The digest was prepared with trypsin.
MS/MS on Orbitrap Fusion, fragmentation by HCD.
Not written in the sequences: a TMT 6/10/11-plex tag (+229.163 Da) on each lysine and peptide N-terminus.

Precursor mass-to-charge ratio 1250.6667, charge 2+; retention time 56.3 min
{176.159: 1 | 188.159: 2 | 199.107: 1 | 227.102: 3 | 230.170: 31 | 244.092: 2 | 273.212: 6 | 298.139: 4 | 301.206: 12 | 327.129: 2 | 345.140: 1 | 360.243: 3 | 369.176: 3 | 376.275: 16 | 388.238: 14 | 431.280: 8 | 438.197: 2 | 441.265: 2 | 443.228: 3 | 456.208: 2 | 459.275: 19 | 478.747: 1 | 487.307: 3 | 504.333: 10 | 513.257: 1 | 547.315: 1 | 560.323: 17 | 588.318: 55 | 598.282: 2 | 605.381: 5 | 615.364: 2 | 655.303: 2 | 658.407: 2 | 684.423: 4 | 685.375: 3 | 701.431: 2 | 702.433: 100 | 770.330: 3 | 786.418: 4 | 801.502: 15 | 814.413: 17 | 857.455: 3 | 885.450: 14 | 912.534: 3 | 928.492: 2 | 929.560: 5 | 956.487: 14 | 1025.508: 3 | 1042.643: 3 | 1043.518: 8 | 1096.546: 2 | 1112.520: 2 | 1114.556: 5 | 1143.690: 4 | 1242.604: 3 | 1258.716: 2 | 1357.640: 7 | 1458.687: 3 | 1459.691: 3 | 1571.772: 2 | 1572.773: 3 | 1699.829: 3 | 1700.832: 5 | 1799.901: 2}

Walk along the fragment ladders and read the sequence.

Precursor m/z 1250.6667 at 2+ works out to 2499.319 Da neutral mass.

With water plus a proton (19.018) as the starting point, the y ladder from the C-terminus reads:
y1 376.275: +357.257 = K(+229.16)
y2 504.333: +128.058 = Q
y3 605.381: +101.048 = T
y4 702.433: +97.052 = P
y5 801.502: +99.069 = V
y6 929.560: +128.058 = Q
y7 1042.643: +113.083 = L/I
y8 1143.690: +101.047 = T
y9 1258.716: +115.026 = D
Delta mass, final y ion to intact peptide (MH+): 1241.61 = a gap, not read here

b series, N-terminal residue first, counted from a proton (1.007):
b1 301.206: +300.199 = A with the terminal +229.16
b2 388.238: +87.032 = S
b3 459.275: +71.037 = A
b4 588.318: +129.043 = E
b5 685.375: +97.057 = P
b6 814.413: +129.038 = E
b7 885.450: +71.037 = A
b8 956.487: +71.037 = A
b9 1043.518: +87.031 = S
b10 1114.556: +71.038 = A
b11 1242.604: +128.048 = Q
b12 1357.640: +115.036 = D
b13 1458.687: +101.047 = T
b14 1571.772: +113.085 = L/I
b15 1699.829: +128.057 = Q

It matches ASAEPEAASAQDTLQVPTQK, which is 2499.322 Da by calculation. The steps do not tell L from I, so the letters chosen there are not shown by the ladders.

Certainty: secure
Identified fragments: 199.107 PT internal, 227.102 EP internal, 230.170 cleaved tag, 244.092 QD internal, 273.212 a1, 298.139 AEP internal, 301.206 b1, 327.129 QDT-H2O internal, 345.140 QDT internal, 360.243 a2, 369.176 PEAA internal, 376.275 y1, 388.238 b2, 431.280 a3, 441.265 b3-H2O, 456.208 PEAAS internal, 459.275 b3, 487.307 y2-NH3, 504.333 y2, 560.323 a4, 588.318 b4, 605.381 y3, 684.423 y4-H2O, 685.375 b5, 702.433 y4, 786.418 a6, 801.502 y5, 814.413 b6, 857.455 a7, 885.450 b7, 912.534 y6-NH3, 928.492 a8, 929.560 y6, 956.487 b8, 1025.508 b9-H2O, 1042.643 y7, 1043.518 b9, 1096.546 b10-H2O, 1114.556 b10, 1143.690 y8, 1242.604 b11, 1258.716 y9, 1357.640 b12, 1458.687 b13, 1459.691 b13 13C, 1571.772 b14, 1572.773 b14 13C, 1699.829 b15, 1700.832 b15 13C